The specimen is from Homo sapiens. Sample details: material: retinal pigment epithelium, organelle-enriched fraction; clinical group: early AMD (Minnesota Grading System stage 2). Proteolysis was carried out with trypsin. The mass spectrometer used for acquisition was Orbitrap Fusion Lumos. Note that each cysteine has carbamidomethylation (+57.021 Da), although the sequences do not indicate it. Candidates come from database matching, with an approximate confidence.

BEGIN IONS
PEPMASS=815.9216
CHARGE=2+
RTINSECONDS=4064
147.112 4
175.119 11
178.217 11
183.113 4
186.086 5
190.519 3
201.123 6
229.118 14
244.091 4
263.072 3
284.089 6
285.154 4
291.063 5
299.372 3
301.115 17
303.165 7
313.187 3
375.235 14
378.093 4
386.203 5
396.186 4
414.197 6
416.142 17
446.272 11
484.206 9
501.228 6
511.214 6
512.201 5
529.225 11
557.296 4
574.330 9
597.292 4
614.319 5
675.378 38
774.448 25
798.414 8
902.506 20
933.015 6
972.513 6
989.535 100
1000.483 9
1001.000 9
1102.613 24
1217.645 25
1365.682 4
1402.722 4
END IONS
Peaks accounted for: 175.119 y1, 375.235 y3, 446.272 y4, 574.330 y5, 675.378 y6, 774.448 y7, 902.506 y8, 989.535 y9, 1102.613 y10, 1217.645 y11, 1402.722 y13, 229.118 b2, 414.197 b4, 529.225 b5, 972.513 y9-NH3, 396.186 b4-H2O, 511.214 b5-H2O, 512.201 b5-NH3, 201.123 a2, 386.203 a4, 501.228 a5, 186.086 int GQ, 244.091 int QD, 301.115 int DGQ, 416.142 int DGQD
Interpretation: IDGQDISQVTQASLR
Reliability: confident, 99%
Formula: C67H115N21O26 | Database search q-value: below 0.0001 | Protein's organism: Homo sapiens | Neutral mass: 1629.829 Da | Order taken from the database: I1-D2, G3-Q4, S13-L14